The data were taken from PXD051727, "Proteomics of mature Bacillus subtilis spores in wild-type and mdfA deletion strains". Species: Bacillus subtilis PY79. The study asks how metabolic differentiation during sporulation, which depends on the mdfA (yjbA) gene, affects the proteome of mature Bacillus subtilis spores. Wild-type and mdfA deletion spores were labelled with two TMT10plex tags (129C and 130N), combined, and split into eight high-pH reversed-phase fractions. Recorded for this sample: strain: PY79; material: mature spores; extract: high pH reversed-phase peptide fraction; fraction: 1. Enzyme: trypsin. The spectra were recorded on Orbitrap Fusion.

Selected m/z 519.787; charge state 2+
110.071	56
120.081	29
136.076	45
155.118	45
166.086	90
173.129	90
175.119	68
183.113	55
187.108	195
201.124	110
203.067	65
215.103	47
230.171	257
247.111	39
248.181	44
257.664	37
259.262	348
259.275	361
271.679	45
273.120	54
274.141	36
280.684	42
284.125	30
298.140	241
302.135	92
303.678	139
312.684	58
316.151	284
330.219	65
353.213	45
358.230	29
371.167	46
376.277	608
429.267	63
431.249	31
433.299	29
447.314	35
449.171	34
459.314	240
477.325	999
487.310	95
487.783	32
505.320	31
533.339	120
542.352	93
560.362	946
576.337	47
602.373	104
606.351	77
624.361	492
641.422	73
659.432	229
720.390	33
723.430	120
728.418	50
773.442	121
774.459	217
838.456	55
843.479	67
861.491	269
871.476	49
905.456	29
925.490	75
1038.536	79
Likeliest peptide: ISDVM[+15.9949]TK[+229.1629]
Probability correct: 0.99
Modified residues: oxidation on M5 and a TMT 6/10/11-plex tag on K7; Chemical formula: C41[13C]4H80N9[15N]O15S; Calculated monoisotopic mass: 1037.5630 Da; Intensity explained: 64%; Bonds covered: 6 of 6; Source protein: Inosine-5'-monophosphate dehydrogenase (guaB, P21879); Position in protein: 153-159; Organism: Bacillus subtilis; Observed mass: 1037.559 Da; Stretches of unproven order: none
Peak annotations: 173.129 is a2 | 183.113 is b2-H2O | 201.124 is b2 | 230.171 is intact tag | 284.125 is internal SDV-H2O | 298.140 is b3-H2O | 302.135 is internal SDV | 316.151 is b3 | 353.213 is y4-H2O²⁺ | 376.277 is y1 | 449.171 is internal SDVM[+15.9949] | 459.314 is y2-H2O | 477.325 is y2 | 560.362 is y3-CH4SO | 606.351 is y3-H2O | 624.361 is y3 | 659.432 is y4-CH4SO | 723.430 is y4 | 774.459 is y5-CH4SO | 838.456 is y5 | 861.491 is y6-CH4SO | 925.490 is y6